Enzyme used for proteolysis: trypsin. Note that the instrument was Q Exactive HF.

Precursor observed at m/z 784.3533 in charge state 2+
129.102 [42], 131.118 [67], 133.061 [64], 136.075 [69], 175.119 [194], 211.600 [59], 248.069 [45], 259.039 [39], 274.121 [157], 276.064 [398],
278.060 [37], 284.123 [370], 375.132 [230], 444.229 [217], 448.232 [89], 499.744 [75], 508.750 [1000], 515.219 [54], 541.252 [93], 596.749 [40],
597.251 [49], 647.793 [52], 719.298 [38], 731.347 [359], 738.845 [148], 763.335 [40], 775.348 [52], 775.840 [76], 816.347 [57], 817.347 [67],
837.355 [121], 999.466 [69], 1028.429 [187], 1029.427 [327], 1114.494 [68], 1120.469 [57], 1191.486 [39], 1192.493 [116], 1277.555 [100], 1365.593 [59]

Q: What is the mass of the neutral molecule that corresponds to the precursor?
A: 1566.692 Da = 2 × (m/z − 1.00728).

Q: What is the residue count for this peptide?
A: Residues: 12.

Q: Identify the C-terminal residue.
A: That is arginine (R).

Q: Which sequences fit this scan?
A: LC(+57.02)YDERPGEC(+57.02)IR (confidence 0.99)

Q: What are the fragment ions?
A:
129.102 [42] [?], 131.118 [67] [?], 133.061 [64] [?], 136.075 [69] [immonium Y], 175.119 [194] [y1], 211.600 [59] [?], 248.069 [45] [?], 259.039 [39] [?], 274.121 [157] [b2], 276.064 [398] [?],
278.060 [37] [?], 284.123 [370] [int(PGE)], 375.132 [230] [?], 444.229 [217] [y7^2], 448.232 [89] [y3], 499.744 [75] [y8-H2O^2], 508.750 [1000] [y8^2], 515.219 [54] [?], 541.252 [93] [?], 596.749 [40] [?],
597.251 [49] [?], 647.793 [52] [y10^2], 719.298 [38] [y11-NH3^2], 731.347 [359] [y6], 738.845 [148] [?], 763.335 [40] [?], 775.348 [52] [precursor-H2O^2], 775.840 [76] [precursor-NH3^2], 816.347 [57] [?], 817.347 [67] [?],
837.355 [121] [b6], 999.466 [69] [y8-NH3], 1028.429 [187] [?], 1029.427 [327] [?], 1114.494 [68] [y9-NH3], 1120.469 [57] [b9], 1191.486 [39] [?], 1192.493 [116] [?], 1277.555 [100] [y10-NH3], 1365.593 [59] [?]
Likely co-fragmented peptide: DC(+57.02)VYPDGMSPC(+57.02)HK, charge 2, m/z 783.31; its peaks: 276.064 b2 | 375.132 b3 | 541.252 y4 | 816.347 y7 | 1028.429 y9 | 1191.486 y10